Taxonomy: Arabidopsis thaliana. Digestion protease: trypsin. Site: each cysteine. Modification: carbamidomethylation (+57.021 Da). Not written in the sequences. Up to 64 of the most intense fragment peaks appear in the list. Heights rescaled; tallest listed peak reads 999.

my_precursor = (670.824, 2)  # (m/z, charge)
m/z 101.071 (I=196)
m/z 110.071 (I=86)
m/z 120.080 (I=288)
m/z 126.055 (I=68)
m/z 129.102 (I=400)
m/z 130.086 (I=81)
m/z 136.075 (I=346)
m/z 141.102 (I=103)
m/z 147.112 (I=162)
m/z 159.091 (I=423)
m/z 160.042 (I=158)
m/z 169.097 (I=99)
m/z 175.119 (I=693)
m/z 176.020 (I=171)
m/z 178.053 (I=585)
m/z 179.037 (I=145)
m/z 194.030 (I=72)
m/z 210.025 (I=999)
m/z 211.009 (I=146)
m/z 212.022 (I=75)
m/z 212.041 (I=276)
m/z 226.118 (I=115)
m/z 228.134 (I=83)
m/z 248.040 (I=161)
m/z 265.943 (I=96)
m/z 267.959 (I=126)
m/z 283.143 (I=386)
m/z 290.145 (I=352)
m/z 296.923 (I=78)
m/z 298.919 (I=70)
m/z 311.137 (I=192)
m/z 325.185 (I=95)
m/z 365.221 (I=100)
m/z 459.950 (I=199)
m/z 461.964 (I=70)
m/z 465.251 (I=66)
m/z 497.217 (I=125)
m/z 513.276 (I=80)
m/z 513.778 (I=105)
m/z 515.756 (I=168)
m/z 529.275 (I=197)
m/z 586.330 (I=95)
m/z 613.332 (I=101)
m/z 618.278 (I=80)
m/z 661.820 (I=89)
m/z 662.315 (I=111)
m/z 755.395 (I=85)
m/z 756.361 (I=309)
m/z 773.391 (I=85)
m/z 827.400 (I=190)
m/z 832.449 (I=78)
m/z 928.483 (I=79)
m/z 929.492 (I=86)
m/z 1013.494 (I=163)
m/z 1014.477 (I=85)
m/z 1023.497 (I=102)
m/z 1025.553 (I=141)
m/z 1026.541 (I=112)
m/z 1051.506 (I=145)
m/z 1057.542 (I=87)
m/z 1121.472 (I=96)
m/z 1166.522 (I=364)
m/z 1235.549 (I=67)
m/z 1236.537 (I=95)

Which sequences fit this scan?
FYWAPTREDR, almost certain, 99%

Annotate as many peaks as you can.
y1 at 175.12 | imm. W at 159.09 | a2 at 283.14 | b9 at 1166.52 | y2 at 290.15 | imm. Y at 136.08 | y6-NH3 at 756.36 | imm. F at 120.08 | b2 at 311.14 | y7-NH3 at 827.40 | y8 2+ at 515.76 | b8 at 1051.51 | b3 at 497.22 | parent-NH3 2+ at 662.32 | a8 at 1023.50 | parent-H2O 2+ at 661.82 | y6 at 773.39